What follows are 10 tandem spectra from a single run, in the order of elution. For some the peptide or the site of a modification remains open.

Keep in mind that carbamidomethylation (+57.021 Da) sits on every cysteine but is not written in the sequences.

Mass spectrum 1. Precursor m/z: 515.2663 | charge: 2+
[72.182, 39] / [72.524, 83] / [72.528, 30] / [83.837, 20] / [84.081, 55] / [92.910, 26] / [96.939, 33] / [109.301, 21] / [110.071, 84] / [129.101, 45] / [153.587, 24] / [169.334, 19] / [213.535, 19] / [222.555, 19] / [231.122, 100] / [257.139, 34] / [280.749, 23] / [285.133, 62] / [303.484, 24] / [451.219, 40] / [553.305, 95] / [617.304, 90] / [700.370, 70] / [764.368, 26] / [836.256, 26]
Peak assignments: 617.304 y5 | 764.368 y6 | 451.219 y7 2+ | 553.305 y5-CH4SO | 84.081 imm. K-NH3 | 110.071 imm. H
ID: KHFPM(ox)TPR 0.90
Neutral mass: 1028.518 Da

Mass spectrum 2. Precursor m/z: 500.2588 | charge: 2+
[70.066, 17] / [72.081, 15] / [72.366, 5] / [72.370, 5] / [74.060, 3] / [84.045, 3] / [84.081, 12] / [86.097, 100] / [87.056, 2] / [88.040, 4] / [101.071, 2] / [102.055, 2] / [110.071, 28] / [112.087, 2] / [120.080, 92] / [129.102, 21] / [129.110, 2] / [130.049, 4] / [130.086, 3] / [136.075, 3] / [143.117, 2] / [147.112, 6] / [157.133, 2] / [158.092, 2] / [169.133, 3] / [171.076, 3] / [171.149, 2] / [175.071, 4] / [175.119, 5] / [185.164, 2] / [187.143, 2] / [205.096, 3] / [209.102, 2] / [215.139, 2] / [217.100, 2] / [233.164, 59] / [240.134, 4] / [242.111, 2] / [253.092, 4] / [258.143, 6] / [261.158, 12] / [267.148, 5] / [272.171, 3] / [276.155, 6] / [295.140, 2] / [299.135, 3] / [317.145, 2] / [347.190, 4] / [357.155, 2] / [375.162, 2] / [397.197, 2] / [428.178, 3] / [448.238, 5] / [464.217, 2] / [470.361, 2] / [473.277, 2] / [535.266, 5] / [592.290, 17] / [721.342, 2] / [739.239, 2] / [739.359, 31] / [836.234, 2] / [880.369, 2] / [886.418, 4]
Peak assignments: 147.112 y1 | 276.155 y2 | 347.190 y3 | 448.238 y4 | 535.266 y5 | 592.290 y6 | 739.359 y7 | 886.418 y8 | 261.158 b2 | 129.102 y1-H2O | 130.086 y1-NH3 | 258.143 y2-H2O | 721.342 y7-H2O | 233.164 a2 | 205.096 FG internal | 267.148 FF-CO internal | 295.140 FF internal | 317.145 GSTA internal | 74.060 imm. T | 84.045 imm. E-H2O | 84.081 imm. K-NH3 | 86.097 imm. L/I | 102.055 imm. E | 120.080 imm. F
ID: LFFGSTAEK 0.99
Neutral mass: 998.503 Da

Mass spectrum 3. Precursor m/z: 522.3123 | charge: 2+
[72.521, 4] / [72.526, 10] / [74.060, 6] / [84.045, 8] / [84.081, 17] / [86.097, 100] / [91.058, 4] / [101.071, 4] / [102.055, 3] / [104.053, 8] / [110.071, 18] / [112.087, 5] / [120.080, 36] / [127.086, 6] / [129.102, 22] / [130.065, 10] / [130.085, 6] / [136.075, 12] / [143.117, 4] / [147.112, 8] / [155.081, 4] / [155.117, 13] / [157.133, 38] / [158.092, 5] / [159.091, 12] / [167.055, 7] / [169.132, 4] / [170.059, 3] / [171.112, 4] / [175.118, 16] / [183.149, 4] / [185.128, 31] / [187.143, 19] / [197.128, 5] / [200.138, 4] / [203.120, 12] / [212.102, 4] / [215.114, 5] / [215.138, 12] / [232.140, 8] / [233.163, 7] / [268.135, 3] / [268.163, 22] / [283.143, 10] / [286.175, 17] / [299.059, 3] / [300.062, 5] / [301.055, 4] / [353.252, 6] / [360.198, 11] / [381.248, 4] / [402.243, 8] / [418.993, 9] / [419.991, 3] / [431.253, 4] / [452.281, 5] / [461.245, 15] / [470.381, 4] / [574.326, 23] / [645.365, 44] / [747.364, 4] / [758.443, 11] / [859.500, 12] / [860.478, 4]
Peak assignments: 175.118 y1 | 232.140 y2 | 360.198 y4 | 461.245 y5 | 574.326 y6 | 645.365 y7 | 758.443 y8 | 859.500 y9 | 185.128 b2 | 286.175 b3 | 158.092 y1-NH3 | 215.114 y2-NH3 | 268.163 b3-H2O | 381.248 b4-H2O | 452.281 b5-H2O | 157.133 a2 | 187.143 LT-CO internal | 197.128 LT-H2O internal | 215.138 LT internal | 74.060 imm. T | 86.097 imm. L/I | 112.087 imm. R-NH3
ID: ALTIALTGAGR 0.99
Neutral mass: 1042.610 Da

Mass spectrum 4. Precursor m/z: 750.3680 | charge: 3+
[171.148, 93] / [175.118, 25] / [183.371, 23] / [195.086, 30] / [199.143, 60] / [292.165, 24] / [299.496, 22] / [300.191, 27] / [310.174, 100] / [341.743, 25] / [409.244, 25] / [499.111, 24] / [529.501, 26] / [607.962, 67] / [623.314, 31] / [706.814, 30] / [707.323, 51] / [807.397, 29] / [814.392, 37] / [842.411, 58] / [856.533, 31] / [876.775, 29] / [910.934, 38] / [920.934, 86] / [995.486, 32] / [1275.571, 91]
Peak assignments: 310.174 y2 | 409.244 y3 | 842.411 y15 2+ | 910.934 y16 2+ | 199.143 b2 | 300.191 b3 | 623.314 b6 | 920.934 b17 2+ | 292.165 y2-H2O | 171.148 a2 | 195.086 HG internal
ID: VVTEHGWFAARPSGTEDVYK 0.90
Neutral mass: 2248.082 Da

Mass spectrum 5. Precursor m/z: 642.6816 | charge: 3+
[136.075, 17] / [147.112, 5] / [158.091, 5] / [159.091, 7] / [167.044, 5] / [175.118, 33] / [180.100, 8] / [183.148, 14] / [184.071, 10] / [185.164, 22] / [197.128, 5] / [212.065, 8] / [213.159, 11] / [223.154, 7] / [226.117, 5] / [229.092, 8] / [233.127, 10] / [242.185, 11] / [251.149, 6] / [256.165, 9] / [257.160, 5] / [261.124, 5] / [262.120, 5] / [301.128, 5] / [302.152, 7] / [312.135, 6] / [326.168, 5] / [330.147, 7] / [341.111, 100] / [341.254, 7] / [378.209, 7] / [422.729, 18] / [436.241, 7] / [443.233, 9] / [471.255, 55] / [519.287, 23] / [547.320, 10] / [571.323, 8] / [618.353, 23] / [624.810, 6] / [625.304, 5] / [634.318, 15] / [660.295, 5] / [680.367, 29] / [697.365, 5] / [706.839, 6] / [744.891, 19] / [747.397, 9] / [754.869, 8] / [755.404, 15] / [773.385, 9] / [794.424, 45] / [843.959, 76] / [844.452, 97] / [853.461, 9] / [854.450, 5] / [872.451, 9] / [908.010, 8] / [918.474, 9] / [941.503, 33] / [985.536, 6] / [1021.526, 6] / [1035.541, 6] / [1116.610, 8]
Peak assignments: 175.118 y1 | 519.287 y5 | 634.318 y6 | 747.397 y7 | 844.452 y8 | 422.729 y8 2+ | 941.503 y9 | 471.255 y9 2+ | 213.159 b2 | 872.451 b8 | 985.536 b9 | 158.091 y1-NH3 | 185.164 a2 | 312.135 PTM-H2O internal | 326.168 PLD internal | 330.147 PTM internal | 443.233 PTML internal
ID: LVSDKPTMLPPLDAATTR 0.90
Neutral mass: 1925.023 Da

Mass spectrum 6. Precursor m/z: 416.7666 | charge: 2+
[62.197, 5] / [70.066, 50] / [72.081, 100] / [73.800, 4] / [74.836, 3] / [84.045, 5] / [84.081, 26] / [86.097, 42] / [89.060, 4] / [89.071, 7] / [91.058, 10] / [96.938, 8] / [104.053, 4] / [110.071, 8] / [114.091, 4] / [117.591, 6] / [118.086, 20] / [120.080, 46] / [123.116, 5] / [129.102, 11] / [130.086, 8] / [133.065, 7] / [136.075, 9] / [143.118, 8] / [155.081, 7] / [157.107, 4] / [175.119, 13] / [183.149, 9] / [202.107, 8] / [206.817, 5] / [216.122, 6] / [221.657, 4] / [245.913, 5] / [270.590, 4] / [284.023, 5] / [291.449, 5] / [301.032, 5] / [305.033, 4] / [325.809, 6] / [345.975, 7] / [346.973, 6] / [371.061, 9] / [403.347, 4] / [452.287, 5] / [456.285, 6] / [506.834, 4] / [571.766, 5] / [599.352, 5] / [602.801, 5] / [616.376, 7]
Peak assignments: 118.086 y1 | 616.376 b5 | 452.287 b4-NH3 | 599.352 b5-NH3 | 72.081 imm. V | 84.081 imm. K-NH3 | 86.097 imm. L/I | 120.080 imm. F
ID: KLINFVV 0.80
Neutral mass: 831.519 Da

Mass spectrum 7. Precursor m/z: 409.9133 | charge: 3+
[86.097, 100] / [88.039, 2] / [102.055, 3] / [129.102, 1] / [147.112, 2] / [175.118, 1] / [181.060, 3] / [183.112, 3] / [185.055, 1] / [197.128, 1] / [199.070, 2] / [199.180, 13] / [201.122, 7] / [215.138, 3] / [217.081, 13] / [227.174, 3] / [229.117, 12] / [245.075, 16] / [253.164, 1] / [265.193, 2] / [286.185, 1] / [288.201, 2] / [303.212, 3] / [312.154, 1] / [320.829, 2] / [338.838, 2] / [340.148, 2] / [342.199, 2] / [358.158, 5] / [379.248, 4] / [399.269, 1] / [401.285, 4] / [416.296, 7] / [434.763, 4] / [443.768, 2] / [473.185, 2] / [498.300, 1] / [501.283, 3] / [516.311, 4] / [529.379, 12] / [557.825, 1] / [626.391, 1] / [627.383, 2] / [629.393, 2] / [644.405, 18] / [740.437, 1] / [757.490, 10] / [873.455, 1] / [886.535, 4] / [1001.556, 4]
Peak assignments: 147.112 y1 | 303.212 y2 | 416.296 y3 | 529.379 y4 | 265.193 y4 2+ | 644.405 y5 | 757.490 y6 | 379.248 y6 2+ | 886.535 y7 | 443.768 y7 2+ | 1001.556 y8 | 501.283 y8 2+ | 557.825 y9 2+ | 227.174 b2 | 342.199 b3 | 129.102 y1-H2O | 286.185 y2-NH3 | 399.269 y3-NH3 | 626.391 y5-H2O | 627.383 y5-NH3 | 434.763 y7-H2O 2+ | 199.180 a2 | 201.122 LD-CO internal | 217.081 DE-CO internal | 229.117 LD internal | 245.075 DE internal | 340.148 LDE-H2O internal | 358.158 LDE internal | 473.185 DELD internal | 498.300 DLLR internal | 86.097 imm. L/I | 88.039 imm. D | 102.055 imm. E
ID: ILDELDLLRK 0.99
Neutral mass: 1226.718 Da

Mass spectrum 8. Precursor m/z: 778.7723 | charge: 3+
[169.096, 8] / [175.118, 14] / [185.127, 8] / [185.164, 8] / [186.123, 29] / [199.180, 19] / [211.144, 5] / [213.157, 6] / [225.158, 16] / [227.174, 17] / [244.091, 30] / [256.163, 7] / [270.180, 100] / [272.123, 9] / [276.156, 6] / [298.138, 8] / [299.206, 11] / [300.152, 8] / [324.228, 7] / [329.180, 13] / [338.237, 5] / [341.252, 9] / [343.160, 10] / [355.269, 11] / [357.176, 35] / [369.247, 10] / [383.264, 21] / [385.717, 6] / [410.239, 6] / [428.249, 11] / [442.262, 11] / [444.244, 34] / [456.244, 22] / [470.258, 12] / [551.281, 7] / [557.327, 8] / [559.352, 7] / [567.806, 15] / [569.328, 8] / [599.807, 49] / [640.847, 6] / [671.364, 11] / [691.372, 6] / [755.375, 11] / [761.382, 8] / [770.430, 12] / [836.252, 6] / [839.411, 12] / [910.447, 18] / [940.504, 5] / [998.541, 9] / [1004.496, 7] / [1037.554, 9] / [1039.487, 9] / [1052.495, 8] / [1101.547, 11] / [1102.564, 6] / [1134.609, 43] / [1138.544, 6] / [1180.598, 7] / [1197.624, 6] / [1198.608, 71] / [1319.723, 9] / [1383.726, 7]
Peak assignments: 276.156 y2 | 444.244 y4 | 557.327 y5 | 761.382 y7 | 1004.496 y10 | 1101.547 y11 | 551.281 y11 2+ | 1198.608 y12 | 599.807 y12 2+ | 1383.726 y14 | 270.180 b3 | 383.264 b4 | 329.180 y3-H2O | 940.504 y10-CH4SO | 1037.554 y11-CH4SO | 1134.609 y12-CH4SO | 1180.598 y12-H2O | 567.806 y12-CH4SO 2+ | 1319.723 y14-CH4SO | 355.269 a4 | 244.091 GDA internal | 272.123 VGD internal | 298.138 PAE internal | 299.206 IGK internal | 300.152 DAL internal | 343.160 VGDA internal | 357.176 GDAL internal
ID: GVLIVGDALIGKPPGSVGM(ox)LPAEK 0.90
Neutral mass: 2333.295 Da

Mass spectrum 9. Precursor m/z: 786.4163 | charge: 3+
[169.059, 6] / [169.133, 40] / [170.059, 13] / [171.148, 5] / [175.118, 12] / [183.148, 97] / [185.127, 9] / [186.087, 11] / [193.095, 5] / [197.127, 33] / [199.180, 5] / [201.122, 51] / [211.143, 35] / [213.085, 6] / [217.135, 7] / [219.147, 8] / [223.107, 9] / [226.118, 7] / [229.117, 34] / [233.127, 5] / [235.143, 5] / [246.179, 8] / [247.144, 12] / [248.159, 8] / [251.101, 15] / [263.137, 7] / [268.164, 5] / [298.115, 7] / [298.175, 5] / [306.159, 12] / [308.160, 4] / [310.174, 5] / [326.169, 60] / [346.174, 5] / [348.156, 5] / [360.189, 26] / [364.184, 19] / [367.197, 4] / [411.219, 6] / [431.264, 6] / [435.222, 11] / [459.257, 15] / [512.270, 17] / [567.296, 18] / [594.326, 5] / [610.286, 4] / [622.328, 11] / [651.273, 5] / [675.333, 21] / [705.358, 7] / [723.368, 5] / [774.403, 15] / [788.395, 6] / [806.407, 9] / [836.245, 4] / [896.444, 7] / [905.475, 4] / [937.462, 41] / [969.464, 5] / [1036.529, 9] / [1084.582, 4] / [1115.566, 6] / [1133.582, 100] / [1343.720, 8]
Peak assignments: 248.159 y2 | 1084.582 y10 | 905.475 y19 2+ | 251.101 b2 | 364.184 b3 | 435.222 b4 | 346.174 b3-H2O | 223.107 a2
ID: SYLAIPVTSAGGGVLGHLAVMDTK 0.90
Neutral mass: 2356.227 Da
Further peaks fit a co-eluting peptide: DLPIPVYVYTTYK (2+, m/z 786.42): 229.117 b2 | 310.174 y2 | 326.169 b3 | 411.219 y3 | 512.270 y4 | 675.333 y5 | 774.403 y6 | 937.462 y7 | 1036.529 y8 | 1133.582 y9 | 1343.720 y11

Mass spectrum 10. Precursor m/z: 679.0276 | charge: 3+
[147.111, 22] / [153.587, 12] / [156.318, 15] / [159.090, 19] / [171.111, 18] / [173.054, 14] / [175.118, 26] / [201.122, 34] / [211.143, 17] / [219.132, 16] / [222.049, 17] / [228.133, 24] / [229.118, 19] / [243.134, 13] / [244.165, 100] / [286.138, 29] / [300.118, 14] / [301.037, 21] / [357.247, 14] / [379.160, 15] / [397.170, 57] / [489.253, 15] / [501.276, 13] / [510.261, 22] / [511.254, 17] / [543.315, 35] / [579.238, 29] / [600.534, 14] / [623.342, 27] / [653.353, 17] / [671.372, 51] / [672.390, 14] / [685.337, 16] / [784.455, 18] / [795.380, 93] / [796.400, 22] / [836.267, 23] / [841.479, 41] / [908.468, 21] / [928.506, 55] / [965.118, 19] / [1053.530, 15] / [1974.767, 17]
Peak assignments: 147.111 y1 | 244.165 y2 | 357.247 y3 | 543.315 y5 | 671.372 y6 | 784.455 y7 | 841.479 y8 | 928.506 y9 | 228.133 y4-NH3 2+ | 653.353 y6-H2O | 579.238 b6-NH3 | 286.138 LGD internal | 300.118 PSD internal | 397.170 PPSD internal | 623.342 PPSDLL internal
ID: QAPPSDLLGDLSGLQADLPK 0.90
Neutral mass: 2034.061 Da

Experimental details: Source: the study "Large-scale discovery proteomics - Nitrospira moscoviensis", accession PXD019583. Organism of origin: Nitrospira moscoviensis. Conditions of this sample: run type: fraction series; strain: M-1; genome: NZ_CP011801.1; material: cells; medium: NOB mineral salts medium with nitrite; setting: membrane bioreactor, steady state; extract: soluble protein fraction, high pH reversed-phase fractionated; fraction: high pH fraction 6. The enzyme used for digestion was trypsin. Mass spectrometer: Q Exactive.